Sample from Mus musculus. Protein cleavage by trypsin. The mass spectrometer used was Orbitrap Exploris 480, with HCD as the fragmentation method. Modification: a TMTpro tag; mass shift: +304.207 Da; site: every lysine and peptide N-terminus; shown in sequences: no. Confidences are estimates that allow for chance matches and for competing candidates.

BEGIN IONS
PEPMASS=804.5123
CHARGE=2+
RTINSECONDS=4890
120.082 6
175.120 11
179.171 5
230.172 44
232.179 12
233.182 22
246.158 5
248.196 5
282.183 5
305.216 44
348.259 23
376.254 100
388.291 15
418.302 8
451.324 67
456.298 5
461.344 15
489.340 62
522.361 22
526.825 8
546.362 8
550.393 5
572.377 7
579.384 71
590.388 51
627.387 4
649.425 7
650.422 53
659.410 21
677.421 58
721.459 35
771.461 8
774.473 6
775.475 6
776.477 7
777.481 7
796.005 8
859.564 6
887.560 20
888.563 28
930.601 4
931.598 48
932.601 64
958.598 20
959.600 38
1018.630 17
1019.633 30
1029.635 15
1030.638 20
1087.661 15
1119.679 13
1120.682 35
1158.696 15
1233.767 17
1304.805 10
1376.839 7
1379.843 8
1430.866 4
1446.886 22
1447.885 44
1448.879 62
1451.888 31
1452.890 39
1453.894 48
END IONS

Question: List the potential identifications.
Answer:
  AITSPLAAGAK, 99%

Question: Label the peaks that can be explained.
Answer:
m/z 451.324: y1
m/z 522.361: y2
m/z 579.384: y3
m/z 650.422: y4
m/z 721.459: y5
m/z 931.598: y7
m/z 1018.630: y8
m/z 1119.679: y9
m/z 376.254: b1
m/z 489.340: b2
m/z 590.388: b3
m/z 677.421: b4
m/z 774.473: b5
m/z 887.560: b6
m/z 958.598: b7
m/z 1029.635: b8
m/z 572.377: b3-H2O
m/z 659.410: b4-H2O
m/z 348.259: a1
m/z 461.344: a2
m/z 649.425: a4
m/z 859.564: a6
m/z 930.601: a7
m/z 282.183: PLA internal
m/z 305.216: whole tag
m/z 775.475: b5 isotope

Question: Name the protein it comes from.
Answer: High mobility group protein 2-like 1 (Hmgxb4, Q80Y32), residues 115 to 125.